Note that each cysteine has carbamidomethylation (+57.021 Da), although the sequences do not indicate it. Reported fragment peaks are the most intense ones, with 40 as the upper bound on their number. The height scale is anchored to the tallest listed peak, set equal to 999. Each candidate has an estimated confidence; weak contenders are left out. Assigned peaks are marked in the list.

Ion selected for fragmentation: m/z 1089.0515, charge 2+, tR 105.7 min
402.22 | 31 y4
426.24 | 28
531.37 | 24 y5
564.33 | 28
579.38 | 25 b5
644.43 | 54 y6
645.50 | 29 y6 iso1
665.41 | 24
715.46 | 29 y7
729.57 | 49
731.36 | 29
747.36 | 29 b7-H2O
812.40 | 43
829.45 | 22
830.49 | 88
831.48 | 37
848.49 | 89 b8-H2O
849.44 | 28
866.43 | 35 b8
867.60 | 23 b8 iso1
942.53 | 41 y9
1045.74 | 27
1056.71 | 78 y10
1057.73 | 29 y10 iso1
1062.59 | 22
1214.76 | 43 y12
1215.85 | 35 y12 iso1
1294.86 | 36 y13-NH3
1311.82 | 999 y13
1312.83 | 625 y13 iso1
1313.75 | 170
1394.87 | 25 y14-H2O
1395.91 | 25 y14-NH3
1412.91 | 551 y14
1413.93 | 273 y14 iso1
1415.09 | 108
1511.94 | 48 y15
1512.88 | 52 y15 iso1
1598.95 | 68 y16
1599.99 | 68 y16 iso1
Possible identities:
1) WASSFSVTPGTNNLALEAVGR | 98%
Modifications: none
Error: -1.3 ppm
Explained intensity: 83%
Cleavages seen: 11 of 20
Protein: Cochlin (COCH, O42163)
Organism: Gallus gallus
Observed mass: 2176.088 Da
Order not shown by the fragments: W1-F5, G10-T11, N13-L14, A18-R21

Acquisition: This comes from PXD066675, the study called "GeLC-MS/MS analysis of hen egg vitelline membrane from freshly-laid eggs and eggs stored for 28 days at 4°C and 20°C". The sample was taken from Gallus gallus. Sample details: strain: Lohmann Tradition laying hens; material: egg vitelline membrane; time: 28 days storage; treatment: storage at 4 °C. Digestion of the proteins employed trypsin. What were the spectra measured on? LTQ Orbitrap Velos. MS2 resolution: low (0.5 m/z tolerance).